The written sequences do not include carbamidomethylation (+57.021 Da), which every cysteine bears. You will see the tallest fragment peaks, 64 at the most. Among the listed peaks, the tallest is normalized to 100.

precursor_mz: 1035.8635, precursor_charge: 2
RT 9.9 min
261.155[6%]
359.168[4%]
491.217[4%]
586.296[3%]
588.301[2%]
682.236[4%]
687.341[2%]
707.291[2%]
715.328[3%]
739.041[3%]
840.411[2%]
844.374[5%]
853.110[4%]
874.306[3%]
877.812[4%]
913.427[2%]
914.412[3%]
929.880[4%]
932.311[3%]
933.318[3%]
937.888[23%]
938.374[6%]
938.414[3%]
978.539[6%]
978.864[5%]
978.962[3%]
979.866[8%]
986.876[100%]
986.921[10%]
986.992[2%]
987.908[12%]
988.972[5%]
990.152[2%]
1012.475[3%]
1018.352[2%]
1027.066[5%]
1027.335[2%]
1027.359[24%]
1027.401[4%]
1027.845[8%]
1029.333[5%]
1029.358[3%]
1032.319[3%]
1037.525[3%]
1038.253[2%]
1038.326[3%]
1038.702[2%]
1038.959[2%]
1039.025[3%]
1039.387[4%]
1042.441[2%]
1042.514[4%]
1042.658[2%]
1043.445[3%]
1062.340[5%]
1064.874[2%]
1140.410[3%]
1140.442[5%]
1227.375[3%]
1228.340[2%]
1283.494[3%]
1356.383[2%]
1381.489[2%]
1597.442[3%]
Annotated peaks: 986.876 -> prec-H3PO4++, 1027.359 -> prec-NH3++, 261.155 -> y2, 844.374 -> b7, 491.217 -> y4, 359.168 -> b3, 715.328 -> b6, 1140.410 -> b9, 586.296 -> b5, 1042.441 -> b9-H3PO4, 687.341 -> a6, 707.291 -> y6, 1356.383 -> y11, 1381.489 -> b12-H3PO4
Sequence: RSDVQEES(+79.97)EGS(+79.97)DTDDNK
Match confidence: probable, 95%
Competing matches: -
Chemical formula: C72H117N23O44P2 | Theoretical neutral mass: 2069.7100 Da | Mass error: +1.2 ppm | Matched intensity: 44% | Protein match: Tyrosine-protein kinase BAZ1B (BAZ1B, Q9UIG0) | Position in protein: 698-714 | Taxon: Homo sapiens

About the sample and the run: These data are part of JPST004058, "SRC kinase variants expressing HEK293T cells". The sample was obtained from Homo sapiens. Conditions of this sample: strain: HEK293T; material: cell lysate; extract: TiO2 phosphopeptide enrichment; genotype: GFP only (control). The proteins were cleaved with trypsin.